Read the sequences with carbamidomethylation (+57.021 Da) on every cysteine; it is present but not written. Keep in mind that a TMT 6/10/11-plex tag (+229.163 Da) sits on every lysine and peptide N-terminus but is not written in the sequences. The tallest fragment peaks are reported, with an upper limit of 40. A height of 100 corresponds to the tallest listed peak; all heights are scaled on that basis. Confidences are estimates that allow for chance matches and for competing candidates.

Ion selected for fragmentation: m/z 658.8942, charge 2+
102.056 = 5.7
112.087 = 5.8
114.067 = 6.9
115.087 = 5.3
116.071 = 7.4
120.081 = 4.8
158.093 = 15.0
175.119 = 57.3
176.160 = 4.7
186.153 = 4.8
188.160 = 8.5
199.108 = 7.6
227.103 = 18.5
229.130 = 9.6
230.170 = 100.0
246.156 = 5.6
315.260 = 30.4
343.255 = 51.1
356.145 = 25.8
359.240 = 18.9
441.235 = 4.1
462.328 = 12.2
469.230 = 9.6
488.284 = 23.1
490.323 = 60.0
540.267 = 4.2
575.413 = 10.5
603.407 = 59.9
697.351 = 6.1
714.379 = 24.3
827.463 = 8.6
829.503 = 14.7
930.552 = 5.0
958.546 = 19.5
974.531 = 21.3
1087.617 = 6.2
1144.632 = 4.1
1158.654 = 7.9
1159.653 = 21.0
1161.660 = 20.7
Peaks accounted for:
230.170	tag ion
490.323	b2
603.407	b3
175.119	y1
343.255	b1
315.260	a1
356.145	PEE internal
714.379	y6
488.284	y4
974.531	y8
958.546	b6
359.240	y3
227.103	PE internal
158.093	y1-NH3
829.503	b5
462.328	a2
575.413	a3
229.130	y2-NH3
469.230	LPEE internal
827.463	y7
199.108	PE-CO internal
697.351	y6-NH3
112.087	imm(R-NH3)
102.056	imm(E)
246.156	y2
930.552	a6
120.081	imm(F)
540.267	PEELA internal
Sequence: LFLPEELAR
Reliability: high, 99%
Monoisotopic mass: 1315.7703 Da; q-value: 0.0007; Protein: Neuferricin (Cyb5d2, Q5SSH8); Position in protein: 37-45; Protein's organism: Mus musculus; Precursor neutral mass: 1315.774 Da; Residues whose order the peaks leave open: P4-E5

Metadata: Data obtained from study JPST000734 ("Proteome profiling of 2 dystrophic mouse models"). The biological material was derived from Mus musculus. The sample: strain: C57BL/6 background; material: tibialis anterior muscle; health: mixed: healthy and Duchenne muscular dystrophy models; time: 16 weeks of age; multiplexed genotypes: wild type, mdx, mdx52 (3 mice each); fraction: IEF fraction 47. The digestion used trypsin. Which instrument and fragmentation? Q Exactive and HCD.